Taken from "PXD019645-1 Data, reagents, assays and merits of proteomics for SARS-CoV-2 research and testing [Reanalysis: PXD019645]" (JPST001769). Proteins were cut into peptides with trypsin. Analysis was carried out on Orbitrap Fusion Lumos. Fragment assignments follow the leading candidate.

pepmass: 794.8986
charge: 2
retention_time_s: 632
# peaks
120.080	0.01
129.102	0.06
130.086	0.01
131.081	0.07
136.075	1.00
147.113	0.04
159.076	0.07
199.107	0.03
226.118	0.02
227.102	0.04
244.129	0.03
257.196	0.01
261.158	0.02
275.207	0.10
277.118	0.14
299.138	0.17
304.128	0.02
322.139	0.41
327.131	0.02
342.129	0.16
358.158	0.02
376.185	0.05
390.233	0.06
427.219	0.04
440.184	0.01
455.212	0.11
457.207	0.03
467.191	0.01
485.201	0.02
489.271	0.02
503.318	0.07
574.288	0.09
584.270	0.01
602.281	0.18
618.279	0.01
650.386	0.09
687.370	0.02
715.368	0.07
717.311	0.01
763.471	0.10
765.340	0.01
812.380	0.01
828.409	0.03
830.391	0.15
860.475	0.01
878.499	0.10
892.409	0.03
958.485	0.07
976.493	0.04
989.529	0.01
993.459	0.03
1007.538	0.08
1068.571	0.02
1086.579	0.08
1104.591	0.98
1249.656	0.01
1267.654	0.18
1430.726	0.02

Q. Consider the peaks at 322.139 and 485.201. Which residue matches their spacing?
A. The observed gap, 163.062, agrees with the residue mass of tyrosine (Y), 163.063.

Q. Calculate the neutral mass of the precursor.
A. Neutral mass = 2 × (m/z − 1.00728) = 1587.783 Da.

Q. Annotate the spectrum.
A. 120.08 (immonium F); 129.10 (y1-H2O); 130.09 (y1-NH3); 131.08 (a2); 136.08 (immonium Y); 147.11 (y1); 159.08 (b2); 199.11 (internal-PE-CO); 227.10 (internal-PE); 244.13 (internal-DK); 257.20 (y2-H2O); 261.16 (internal-LF); 275.21 (y2); 299.14 (internal-YY-CO); 304.13 (b3-H2O); 322.14 (b3); 327.13 (internal-YY); 342.13 (internal-PED); 358.16 (internal-EDL); 376.19 (internal-DLF); 390.23 (y3); 455.21 (internal-PEDL); 457.21 (a4); 467.19 (b4-H2O); 485.20 (b4); 489.27 (internal-DLFI); 503.32 (y4); 602.28 (internal-PEDLF); 650.39 (y5); 715.37 (internal-PEDLFI); 763.47 (y6); 878.50 (y7); 989.53 (y8-H2O); 1007.54 (y8); 1086.58 (y9-H2O); 1104.59 (y9); 1267.65 (y10); 1430.73 (y11)

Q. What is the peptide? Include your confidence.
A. SAYYPEDLFIDKK
Chance of being right: 0.99
Alternative assignments: none found

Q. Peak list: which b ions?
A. b2, b3 and b4.